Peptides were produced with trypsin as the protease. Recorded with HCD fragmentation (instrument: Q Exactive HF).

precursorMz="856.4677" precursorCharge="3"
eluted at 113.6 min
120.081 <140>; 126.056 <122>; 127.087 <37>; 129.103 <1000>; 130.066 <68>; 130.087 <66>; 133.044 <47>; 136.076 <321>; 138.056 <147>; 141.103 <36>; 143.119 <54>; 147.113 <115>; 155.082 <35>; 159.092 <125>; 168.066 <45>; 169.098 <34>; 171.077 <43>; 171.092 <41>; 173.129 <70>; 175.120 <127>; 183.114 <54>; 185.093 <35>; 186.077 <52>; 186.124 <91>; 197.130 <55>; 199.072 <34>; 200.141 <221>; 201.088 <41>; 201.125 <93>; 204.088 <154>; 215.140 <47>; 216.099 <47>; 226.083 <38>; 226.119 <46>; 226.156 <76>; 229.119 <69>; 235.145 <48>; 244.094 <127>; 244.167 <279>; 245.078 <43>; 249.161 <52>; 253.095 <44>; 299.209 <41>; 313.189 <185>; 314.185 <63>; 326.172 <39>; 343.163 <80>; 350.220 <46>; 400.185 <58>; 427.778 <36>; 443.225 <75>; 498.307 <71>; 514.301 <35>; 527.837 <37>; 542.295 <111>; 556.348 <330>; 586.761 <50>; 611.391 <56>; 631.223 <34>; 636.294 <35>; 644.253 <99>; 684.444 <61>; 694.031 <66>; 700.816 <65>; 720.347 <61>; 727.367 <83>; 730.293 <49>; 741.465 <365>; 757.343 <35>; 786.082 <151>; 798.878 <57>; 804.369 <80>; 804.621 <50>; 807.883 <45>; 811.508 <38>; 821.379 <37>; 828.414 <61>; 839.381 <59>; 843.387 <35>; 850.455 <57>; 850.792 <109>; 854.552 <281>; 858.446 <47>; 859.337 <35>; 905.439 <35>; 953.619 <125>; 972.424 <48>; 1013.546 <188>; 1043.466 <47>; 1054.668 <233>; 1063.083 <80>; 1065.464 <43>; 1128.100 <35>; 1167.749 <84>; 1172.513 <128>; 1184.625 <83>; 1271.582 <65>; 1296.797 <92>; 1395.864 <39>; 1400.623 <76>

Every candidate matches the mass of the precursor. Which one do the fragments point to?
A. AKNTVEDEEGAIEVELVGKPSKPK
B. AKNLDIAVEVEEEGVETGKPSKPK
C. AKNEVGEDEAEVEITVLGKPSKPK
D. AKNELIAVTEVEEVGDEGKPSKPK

C; AKNEVGEDEAEVEITVLGKPSKPK. Matched b and y ions: 11 for A, 10 for B, 30 for C and 10 for D.

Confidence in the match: very strong
Interpreted peaks:
y1-H2O+	129.103
y1-NH3+	130.087
y1+	147.113
TV-CO internal	173.129
b2-NH3+	183.114
PS internal	185.093
GK internal	186.124
IT-H2O internal	197.130
b2+	200.141
EA internal	201.088
TV internal	201.125
IT internal	215.140
NE-CO internal	216.099
NE-H2O internal	226.083
y2-H2O+	226.156
EV internal	229.119
NE internal	244.094
y2+	244.167
ED internal	245.078
LGK internal	299.209
KPS internal	313.189
b3+	314.185
NEV internal	343.163
NEVG internal	400.185
y8++	427.778
b4+	443.225
a5+	514.301
y10++	527.837
b5+	542.295
y5+	556.348
b11++	586.761
b12++	636.294
y6+	684.444
b13++	700.816
y7+	741.465
b15-H2O++	798.878
b15++	807.883
b8+	843.387
precursor-H2O+++	850.455
precursor-NH3+++	850.792
y8+	854.552
b17-NH3++	905.439
y9+	953.619
b9+	972.424
y19++	1013.546
b10+	1043.466
y10+	1054.668
y20++	1063.083
y11+	1167.749
b11+	1172.513
y22++	1184.625
b12+	1271.582
y12+	1296.797
y13+	1395.864
b13+	1400.623